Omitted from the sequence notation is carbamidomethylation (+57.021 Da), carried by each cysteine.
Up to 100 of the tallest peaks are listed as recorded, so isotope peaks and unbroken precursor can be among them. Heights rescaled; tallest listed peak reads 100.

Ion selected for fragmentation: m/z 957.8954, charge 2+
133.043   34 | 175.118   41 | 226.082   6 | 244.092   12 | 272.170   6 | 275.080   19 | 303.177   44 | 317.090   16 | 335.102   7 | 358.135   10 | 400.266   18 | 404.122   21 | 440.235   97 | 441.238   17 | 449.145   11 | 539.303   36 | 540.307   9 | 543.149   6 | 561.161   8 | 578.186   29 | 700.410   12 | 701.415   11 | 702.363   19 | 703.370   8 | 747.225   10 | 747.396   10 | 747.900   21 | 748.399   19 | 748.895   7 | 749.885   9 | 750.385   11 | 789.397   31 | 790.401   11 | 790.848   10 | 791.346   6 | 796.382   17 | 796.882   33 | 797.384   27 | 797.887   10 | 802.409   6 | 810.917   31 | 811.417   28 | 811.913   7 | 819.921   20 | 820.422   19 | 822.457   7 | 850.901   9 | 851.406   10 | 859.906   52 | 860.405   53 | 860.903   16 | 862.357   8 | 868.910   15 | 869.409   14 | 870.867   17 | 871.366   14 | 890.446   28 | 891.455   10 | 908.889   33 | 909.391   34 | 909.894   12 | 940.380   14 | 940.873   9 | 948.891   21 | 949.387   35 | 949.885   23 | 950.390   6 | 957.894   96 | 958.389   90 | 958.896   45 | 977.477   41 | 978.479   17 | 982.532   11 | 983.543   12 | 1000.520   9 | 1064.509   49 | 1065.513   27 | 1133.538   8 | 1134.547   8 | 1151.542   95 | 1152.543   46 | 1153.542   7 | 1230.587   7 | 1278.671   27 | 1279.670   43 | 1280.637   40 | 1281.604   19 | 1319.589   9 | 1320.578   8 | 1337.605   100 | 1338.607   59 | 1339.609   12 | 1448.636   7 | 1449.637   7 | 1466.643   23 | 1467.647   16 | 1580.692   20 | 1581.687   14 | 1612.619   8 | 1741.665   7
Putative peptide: SSCNEGESSSTSYVHQR
P(correct): 99%
Formula: C74H115N25O33S
Error: -2.5 ppm
Explained intensity: 63%
Source protein: MAX gene-associated protein (Mga, A2AWL7)
Species: Mus musculus
Neutral mass: 1913.776 Da
Order not shown by the fragments: S1-C3, G6-E7
Ions assigned: C(cam) immonium 133.043, y1 175.118, int NE-H2O 226.082, int NE 244.092, int CN 275.080, y2 303.177, b3-H2O 317.090, b3 335.102, int CNE 404.122, y3 440.235, y3 13C 441.238, b4 449.145, y4 539.303, y4 13C 540.307, b5-NH3 561.161, b5 578.186, y5 702.363, y5 13C 703.370, b7-NH3 747.225, y6 789.397, y6 13C 790.401, y14^2 790.848, y14^2 13C 791.346, y7 890.446, y7 13C 891.455, p-H2O^2 948.891, p-NH3^2 949.387, p-NH3^2 13C 949.885, p-NH3^2 13C2 950.390, p^2 957.894, p^2 13C 958.389, p^2 13C2 958.896, y8 977.477, y8 13C 978.479, y9 1064.509, y9 13C 1065.513, y10-H2O 1133.538, y10-H2O 13C 1134.547, y10 1151.542, y10 13C 1152.543, y10 13C2 1153.542, y12-H2O 1319.589, y12-H2O 13C 1320.578, y12 1337.605, y12 13C 1338.607, y12 13C2 1339.609, y13-H2O 1448.636, y13-H2O 13C 1449.637, y13 1466.643, y13 13C 1467.647, y14 1580.692, y14 13C 1581.687, b15 1612.619

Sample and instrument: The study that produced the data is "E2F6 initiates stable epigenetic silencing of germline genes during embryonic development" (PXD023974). Species of origin: Mus musculus. Recorded for this sample: strain: E14TG2a embryonic stem cells; material: nuclear extract; genotype: 3xHA-E2F6 expressing; treatment: anti-HA immunoprecipitation. These spectra were measured on Q Exactive Plus.